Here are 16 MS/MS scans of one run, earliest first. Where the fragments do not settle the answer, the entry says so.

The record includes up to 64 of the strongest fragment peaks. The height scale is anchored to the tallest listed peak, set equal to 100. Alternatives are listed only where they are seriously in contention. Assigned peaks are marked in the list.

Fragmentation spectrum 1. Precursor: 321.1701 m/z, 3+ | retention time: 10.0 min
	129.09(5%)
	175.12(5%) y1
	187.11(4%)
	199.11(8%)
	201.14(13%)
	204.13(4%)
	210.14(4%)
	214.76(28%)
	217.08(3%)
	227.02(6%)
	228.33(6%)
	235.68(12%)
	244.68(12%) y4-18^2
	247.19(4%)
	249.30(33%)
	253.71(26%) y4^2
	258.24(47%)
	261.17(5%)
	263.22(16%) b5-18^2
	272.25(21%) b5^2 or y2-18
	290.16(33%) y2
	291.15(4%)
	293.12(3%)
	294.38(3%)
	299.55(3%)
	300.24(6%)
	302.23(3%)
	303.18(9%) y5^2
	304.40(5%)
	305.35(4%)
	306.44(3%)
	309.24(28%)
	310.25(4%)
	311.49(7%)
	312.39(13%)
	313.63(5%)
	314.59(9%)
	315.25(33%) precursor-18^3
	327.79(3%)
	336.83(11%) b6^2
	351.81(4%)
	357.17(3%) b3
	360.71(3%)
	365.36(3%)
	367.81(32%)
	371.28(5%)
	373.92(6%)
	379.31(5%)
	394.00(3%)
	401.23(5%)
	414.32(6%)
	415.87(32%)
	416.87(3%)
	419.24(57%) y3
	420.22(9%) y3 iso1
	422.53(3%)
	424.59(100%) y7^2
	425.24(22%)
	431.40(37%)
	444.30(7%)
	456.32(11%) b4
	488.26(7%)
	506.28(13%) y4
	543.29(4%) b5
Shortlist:
1) LKDVSEDR: 95%
Chemical formula: C39H68N12O16
Monoisotopic mass: 960.4876 Da
Explained intensity: 44%
Neutral mass: 960.488 Da

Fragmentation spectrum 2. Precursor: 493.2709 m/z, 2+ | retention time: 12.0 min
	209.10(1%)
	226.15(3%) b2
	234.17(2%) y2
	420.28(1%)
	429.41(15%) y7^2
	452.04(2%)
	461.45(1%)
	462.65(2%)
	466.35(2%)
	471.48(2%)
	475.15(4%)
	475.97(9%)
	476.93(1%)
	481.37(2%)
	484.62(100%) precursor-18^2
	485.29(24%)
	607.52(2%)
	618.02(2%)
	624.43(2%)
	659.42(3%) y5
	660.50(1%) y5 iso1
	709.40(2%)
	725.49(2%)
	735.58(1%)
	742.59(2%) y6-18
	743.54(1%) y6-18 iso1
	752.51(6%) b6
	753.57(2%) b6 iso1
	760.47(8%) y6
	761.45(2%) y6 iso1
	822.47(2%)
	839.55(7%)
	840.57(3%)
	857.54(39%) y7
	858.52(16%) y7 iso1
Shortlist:
1) KPTYYVSK: 85%
Chemical formula: C47H72N10O13
Monoisotopic mass: 984.5280 Da
Explained intensity: 74%
Neutral mass: 984.527 Da

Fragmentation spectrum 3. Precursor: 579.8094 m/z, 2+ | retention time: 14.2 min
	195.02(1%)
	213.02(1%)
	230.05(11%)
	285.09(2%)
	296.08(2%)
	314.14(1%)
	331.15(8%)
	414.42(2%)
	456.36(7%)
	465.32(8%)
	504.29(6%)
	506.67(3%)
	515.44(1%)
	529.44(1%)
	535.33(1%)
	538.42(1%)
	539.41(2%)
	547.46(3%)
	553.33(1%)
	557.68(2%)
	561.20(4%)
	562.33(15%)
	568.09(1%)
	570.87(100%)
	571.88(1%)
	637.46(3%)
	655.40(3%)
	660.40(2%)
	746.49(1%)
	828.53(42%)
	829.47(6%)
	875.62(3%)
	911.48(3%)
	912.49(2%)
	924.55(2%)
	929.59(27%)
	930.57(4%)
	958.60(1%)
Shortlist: none found
Neutral mass: 1157.604 Da

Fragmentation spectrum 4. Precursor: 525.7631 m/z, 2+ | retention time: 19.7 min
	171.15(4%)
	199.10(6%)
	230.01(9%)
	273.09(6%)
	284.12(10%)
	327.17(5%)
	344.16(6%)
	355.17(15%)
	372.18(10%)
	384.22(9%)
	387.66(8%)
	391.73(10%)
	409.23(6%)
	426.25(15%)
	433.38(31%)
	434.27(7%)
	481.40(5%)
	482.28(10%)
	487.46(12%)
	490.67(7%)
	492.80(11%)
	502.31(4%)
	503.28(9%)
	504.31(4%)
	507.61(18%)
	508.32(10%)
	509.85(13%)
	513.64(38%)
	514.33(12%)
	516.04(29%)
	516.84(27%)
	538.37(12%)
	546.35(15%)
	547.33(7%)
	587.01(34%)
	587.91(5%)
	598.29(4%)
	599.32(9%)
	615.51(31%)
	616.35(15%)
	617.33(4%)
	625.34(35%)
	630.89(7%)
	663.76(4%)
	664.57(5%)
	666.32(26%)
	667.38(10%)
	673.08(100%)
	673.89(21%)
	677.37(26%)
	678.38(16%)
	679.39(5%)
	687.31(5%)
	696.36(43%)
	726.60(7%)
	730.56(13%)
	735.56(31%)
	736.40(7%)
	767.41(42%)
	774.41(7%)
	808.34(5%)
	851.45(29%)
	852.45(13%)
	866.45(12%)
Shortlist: no peptide assigned
Neutral mass: 1049.512 Da

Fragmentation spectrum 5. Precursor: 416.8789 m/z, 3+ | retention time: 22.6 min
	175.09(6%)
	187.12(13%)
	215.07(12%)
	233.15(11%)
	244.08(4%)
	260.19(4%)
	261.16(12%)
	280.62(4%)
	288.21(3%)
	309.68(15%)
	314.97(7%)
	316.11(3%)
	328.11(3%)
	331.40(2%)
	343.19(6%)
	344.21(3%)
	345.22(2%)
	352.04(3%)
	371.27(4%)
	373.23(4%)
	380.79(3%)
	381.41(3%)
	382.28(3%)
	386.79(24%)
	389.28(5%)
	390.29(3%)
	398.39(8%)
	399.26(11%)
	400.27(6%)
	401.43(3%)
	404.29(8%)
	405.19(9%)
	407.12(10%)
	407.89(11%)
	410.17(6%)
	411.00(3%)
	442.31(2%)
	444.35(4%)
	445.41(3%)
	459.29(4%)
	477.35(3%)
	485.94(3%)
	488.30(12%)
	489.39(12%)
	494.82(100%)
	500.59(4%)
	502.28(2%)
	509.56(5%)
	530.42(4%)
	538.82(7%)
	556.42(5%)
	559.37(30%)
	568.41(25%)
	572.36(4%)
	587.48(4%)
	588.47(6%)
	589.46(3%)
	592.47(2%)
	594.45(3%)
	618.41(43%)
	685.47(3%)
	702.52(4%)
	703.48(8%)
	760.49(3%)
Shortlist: not identified
Neutral mass: 1247.615 Da

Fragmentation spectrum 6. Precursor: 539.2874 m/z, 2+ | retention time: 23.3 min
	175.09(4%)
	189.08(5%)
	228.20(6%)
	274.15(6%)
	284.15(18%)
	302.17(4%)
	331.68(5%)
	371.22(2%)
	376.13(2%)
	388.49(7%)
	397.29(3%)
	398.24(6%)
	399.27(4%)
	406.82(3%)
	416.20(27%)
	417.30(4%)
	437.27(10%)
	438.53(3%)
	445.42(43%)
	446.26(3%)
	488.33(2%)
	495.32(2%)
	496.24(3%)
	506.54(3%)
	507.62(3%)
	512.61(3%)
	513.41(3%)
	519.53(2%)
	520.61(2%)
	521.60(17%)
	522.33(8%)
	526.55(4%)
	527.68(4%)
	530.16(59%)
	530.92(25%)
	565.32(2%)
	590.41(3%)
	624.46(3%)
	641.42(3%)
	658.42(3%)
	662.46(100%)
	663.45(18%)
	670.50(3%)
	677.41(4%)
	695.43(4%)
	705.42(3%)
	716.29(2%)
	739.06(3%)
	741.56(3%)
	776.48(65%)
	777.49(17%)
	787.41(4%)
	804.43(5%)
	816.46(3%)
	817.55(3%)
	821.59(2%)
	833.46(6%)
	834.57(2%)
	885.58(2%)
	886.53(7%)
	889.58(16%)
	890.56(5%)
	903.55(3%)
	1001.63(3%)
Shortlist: no reliable match
Neutral mass: 1076.560 Da

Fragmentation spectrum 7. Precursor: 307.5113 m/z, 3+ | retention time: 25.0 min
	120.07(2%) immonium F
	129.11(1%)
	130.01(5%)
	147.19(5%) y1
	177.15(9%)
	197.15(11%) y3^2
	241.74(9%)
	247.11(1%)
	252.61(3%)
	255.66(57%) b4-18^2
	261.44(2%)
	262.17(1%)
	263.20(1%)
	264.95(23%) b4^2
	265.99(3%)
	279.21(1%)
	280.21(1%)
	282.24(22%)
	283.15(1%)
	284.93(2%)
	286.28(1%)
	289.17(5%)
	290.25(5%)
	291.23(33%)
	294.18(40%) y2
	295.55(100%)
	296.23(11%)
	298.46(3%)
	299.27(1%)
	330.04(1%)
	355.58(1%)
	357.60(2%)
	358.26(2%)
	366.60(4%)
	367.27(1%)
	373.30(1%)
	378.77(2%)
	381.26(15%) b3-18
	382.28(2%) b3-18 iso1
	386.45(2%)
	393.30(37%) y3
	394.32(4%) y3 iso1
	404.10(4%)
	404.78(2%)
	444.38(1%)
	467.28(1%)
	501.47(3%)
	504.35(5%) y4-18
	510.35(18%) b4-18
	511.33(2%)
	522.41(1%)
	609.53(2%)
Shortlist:
1) ERIEVFK: 85%
Chemical formula: C42H69N11O12
Monoisotopic mass: 919.5127 Da
Explained intensity: 46%
Neutral mass: 919.512 Da

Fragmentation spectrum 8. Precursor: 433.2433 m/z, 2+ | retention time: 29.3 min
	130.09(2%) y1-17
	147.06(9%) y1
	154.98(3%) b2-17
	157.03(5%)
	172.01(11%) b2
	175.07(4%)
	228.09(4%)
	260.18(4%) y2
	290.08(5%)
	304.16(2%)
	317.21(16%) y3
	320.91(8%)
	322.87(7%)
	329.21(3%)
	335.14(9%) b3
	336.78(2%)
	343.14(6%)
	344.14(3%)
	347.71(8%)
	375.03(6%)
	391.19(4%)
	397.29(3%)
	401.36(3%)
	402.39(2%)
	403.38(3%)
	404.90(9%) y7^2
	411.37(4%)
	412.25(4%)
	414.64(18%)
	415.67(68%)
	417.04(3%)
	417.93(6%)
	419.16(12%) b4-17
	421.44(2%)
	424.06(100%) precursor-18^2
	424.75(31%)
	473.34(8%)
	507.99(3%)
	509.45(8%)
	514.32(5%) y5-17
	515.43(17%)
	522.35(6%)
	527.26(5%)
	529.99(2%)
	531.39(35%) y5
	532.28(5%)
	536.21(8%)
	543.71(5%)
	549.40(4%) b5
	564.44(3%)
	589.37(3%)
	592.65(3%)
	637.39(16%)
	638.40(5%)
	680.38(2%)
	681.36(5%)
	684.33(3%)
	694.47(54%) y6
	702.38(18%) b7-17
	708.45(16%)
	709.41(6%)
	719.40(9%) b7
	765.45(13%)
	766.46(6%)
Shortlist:
1) GNYTLGIK: 85%
Chemical formula: C39H64N10O12
Monoisotopic mass: 864.4705 Da
Explained intensity: 45%
Neutral mass: 864.472 Da

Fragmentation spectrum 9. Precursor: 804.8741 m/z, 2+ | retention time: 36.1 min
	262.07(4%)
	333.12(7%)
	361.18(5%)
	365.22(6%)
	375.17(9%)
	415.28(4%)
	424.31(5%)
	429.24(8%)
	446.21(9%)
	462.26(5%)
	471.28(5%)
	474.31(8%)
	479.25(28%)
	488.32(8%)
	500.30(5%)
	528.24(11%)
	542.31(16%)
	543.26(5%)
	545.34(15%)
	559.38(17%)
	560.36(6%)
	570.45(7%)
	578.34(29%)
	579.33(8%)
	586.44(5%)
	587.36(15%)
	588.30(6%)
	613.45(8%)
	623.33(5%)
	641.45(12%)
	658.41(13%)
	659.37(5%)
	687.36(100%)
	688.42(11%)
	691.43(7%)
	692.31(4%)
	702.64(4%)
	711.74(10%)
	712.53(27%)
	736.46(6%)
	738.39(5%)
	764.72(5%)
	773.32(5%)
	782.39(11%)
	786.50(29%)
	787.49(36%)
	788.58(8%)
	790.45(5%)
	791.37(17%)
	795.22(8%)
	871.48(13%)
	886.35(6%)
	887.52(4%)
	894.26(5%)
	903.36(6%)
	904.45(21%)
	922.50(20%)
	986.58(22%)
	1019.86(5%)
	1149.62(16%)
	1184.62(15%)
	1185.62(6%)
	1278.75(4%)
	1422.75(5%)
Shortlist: no reliable match
Neutral mass: 1607.734 Da

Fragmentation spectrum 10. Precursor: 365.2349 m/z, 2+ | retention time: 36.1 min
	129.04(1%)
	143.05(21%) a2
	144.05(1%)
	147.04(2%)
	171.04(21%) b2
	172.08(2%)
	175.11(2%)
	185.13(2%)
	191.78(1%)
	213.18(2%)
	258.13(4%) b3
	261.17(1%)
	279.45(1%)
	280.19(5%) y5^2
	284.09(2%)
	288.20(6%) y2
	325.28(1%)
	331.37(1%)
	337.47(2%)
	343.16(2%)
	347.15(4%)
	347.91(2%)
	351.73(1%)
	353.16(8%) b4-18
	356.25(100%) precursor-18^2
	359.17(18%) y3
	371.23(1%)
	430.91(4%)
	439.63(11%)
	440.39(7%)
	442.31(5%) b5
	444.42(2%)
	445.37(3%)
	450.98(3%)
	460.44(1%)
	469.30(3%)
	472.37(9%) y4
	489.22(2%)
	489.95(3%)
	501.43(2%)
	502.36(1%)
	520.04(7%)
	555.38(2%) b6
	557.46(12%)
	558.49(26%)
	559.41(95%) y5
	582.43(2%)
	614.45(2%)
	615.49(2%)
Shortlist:
1) GISLALR: 80%
Neutral mass: 728.455 Da

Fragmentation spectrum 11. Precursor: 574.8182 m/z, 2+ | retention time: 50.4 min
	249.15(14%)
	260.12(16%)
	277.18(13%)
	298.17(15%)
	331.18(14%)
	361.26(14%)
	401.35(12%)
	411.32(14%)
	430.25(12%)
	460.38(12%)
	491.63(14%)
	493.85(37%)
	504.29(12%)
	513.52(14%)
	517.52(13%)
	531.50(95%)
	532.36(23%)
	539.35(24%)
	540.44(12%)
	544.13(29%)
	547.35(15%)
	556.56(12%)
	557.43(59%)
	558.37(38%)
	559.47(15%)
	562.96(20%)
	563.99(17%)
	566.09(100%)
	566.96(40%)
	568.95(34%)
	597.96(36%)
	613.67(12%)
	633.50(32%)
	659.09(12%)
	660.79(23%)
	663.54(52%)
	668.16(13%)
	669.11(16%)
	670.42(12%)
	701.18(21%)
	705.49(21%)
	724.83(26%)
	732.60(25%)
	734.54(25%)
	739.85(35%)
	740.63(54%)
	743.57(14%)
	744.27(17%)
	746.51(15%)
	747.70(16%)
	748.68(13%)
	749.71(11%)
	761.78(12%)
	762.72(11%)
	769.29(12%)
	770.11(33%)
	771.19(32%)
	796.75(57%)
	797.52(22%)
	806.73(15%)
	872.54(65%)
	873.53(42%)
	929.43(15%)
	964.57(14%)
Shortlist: unassigned
Neutral mass: 1147.622 Da

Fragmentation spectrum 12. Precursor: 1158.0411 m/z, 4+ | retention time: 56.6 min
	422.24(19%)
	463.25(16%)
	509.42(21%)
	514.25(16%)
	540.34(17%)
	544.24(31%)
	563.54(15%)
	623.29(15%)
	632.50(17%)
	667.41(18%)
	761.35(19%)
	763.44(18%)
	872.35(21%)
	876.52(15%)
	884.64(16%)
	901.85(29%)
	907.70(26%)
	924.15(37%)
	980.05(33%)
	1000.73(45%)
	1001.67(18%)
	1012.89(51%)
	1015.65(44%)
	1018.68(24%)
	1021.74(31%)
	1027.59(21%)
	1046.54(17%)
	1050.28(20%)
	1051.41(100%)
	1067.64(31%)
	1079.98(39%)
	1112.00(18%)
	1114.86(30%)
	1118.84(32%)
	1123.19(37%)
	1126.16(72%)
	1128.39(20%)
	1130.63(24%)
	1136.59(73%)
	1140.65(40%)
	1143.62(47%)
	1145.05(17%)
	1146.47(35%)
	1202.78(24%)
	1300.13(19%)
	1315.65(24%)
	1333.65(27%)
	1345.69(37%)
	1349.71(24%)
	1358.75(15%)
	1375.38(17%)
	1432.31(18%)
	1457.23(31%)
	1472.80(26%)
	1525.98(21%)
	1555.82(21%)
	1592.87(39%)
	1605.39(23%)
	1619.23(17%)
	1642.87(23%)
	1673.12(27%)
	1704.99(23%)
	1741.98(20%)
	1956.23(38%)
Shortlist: unassigned
Neutral mass: 4628.135 Da

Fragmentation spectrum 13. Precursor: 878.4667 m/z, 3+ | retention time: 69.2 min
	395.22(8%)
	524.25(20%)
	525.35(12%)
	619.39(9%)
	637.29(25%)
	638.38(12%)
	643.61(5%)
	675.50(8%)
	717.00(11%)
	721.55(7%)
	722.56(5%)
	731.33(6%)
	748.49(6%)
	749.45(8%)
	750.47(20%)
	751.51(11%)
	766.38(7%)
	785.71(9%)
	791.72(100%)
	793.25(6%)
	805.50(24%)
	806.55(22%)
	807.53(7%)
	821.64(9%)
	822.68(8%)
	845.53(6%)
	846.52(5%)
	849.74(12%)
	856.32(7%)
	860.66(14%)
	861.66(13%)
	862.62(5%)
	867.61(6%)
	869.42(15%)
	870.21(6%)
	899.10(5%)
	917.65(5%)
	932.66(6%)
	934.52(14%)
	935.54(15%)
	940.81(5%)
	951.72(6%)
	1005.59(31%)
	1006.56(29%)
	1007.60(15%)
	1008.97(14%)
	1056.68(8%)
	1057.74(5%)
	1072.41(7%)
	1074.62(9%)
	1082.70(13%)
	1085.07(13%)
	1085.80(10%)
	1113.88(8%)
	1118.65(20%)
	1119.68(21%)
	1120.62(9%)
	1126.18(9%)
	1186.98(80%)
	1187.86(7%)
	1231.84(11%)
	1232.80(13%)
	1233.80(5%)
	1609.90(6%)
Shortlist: unassigned
Neutral mass: 2632.378 Da

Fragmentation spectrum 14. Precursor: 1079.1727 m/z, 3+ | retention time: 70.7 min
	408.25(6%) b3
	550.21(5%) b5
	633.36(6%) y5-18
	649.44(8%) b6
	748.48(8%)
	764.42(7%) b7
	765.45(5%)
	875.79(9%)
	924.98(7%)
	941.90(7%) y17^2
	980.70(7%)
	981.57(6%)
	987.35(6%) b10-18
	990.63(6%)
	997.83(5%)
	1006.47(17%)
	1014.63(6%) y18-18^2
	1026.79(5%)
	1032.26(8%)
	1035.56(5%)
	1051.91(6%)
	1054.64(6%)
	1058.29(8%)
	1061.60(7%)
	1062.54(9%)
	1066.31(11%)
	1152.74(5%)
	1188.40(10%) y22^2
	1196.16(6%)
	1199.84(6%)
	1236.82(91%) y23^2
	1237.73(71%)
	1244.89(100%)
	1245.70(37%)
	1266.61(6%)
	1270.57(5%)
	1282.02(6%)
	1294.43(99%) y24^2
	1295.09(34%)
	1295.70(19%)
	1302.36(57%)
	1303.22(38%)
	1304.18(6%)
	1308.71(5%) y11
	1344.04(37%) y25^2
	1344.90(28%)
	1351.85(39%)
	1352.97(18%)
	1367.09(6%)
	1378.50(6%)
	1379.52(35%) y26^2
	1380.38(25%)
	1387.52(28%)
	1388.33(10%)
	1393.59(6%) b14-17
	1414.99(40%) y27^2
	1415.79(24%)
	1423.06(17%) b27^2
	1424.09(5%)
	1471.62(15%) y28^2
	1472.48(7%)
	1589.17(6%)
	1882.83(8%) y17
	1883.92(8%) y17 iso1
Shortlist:
1) M(+15.99)FLAAVDPSGANYGMTLGDAEKDDVIFESR: 85%
Chemical formula: C140H215N35O49S2
Monoisotopic mass: 3234.4849 Da
Explained intensity: 36%
Neutral mass: 3234.496 Da

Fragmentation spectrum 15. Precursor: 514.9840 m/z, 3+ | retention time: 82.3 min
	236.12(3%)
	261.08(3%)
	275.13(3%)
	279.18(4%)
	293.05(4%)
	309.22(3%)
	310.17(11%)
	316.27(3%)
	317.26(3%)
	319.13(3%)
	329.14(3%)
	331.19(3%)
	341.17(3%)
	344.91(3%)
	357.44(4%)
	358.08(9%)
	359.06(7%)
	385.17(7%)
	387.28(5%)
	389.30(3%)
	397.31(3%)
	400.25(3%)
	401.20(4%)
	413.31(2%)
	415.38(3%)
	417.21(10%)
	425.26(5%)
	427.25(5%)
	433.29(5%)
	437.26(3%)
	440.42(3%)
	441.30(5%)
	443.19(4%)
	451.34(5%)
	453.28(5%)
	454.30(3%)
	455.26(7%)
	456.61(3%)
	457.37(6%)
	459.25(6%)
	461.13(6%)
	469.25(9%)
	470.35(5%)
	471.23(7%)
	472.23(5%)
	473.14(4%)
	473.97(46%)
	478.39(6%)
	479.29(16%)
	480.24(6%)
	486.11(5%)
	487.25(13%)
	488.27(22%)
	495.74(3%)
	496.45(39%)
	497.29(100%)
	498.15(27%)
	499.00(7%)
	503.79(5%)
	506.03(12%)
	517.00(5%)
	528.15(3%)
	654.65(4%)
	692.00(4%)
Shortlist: none found
Neutral mass: 1541.930 Da

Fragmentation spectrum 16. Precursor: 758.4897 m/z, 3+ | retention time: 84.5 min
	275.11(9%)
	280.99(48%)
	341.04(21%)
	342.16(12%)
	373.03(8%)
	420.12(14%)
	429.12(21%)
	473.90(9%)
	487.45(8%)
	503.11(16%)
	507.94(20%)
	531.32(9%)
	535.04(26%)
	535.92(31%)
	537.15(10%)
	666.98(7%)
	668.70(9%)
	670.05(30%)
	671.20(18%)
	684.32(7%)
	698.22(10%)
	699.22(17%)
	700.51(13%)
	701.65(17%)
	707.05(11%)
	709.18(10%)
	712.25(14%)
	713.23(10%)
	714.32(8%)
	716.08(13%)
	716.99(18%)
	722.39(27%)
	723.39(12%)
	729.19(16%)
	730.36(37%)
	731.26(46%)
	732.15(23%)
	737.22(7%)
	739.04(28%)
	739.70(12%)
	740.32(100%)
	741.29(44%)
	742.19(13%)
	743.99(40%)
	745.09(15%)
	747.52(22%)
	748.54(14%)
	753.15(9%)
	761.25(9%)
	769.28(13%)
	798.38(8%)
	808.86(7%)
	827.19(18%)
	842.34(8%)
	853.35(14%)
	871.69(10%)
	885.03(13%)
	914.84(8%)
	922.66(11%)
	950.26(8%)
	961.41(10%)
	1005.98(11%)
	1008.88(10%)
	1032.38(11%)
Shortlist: unknown
Neutral mass: 2272.447 Da

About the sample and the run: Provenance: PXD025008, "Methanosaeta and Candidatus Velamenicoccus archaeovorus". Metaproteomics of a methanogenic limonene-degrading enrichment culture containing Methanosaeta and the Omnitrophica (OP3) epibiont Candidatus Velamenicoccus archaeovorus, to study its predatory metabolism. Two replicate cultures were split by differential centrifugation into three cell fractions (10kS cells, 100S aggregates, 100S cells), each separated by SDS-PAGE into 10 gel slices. Sample conditions: run type: fraction series; organism: Methanosaeta and Candidatus Velamenicoccus archaeovorus (enrichment culture); material: cells; medium: methanogenic medium with limonene as carbon source; fraction: gel slice 10. Proteins were digested with trypsin. Spectra from LTQ Orbitrap Velos, fragmentation method CID. Expect fragment mass errors of up to 0.5 m/z.